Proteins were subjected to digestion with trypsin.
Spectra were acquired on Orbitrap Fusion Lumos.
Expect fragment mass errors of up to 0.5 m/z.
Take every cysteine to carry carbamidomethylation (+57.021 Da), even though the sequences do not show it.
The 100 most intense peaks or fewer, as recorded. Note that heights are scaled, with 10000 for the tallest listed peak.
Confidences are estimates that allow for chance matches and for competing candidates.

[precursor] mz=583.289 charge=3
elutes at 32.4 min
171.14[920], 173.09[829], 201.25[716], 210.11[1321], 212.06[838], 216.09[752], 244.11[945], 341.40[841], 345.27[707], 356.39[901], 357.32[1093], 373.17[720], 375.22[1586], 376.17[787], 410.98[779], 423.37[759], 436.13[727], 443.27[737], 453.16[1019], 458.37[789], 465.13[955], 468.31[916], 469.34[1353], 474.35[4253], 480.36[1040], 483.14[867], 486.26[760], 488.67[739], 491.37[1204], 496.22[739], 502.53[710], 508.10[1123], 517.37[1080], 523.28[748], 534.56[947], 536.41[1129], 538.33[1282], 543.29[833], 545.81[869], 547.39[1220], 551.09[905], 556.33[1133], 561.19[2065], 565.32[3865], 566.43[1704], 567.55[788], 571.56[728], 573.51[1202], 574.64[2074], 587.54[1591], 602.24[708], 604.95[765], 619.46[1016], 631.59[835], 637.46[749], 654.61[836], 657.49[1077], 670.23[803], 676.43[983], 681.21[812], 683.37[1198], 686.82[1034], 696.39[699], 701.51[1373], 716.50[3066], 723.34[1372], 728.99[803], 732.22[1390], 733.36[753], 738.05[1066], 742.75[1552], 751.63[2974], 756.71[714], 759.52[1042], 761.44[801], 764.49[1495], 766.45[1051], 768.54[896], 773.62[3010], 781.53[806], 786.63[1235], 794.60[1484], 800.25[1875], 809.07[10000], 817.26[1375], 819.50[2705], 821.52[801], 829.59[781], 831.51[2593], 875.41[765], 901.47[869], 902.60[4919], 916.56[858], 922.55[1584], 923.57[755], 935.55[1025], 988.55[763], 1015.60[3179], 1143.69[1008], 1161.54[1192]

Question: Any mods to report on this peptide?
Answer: No modifications to list.

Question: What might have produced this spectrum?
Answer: MDENDKLADELVTVR (high, 99%)

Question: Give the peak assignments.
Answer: 375.22 y3, 474.35 y4, 587.54 y5, 716.50 y6, 728.99 b13-H2O^2+, 733.36 b6, 738.05 b13^2+, 751.63 y13^2+, 809.07 y14^2+, 831.51 y7, 902.60 y8, 1015.60 y9, 1143.69 y10, 1161.54 b10

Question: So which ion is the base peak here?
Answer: That peak, m/z 809.07, is y14^2+: the last 14 residues (DENDKLADELVTVR), charge 2+.

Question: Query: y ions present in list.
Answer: y3, y4, y5, y6, y7, y8, y9, y10, y13 and y14.

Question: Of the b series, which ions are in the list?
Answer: b6, b10 and b13.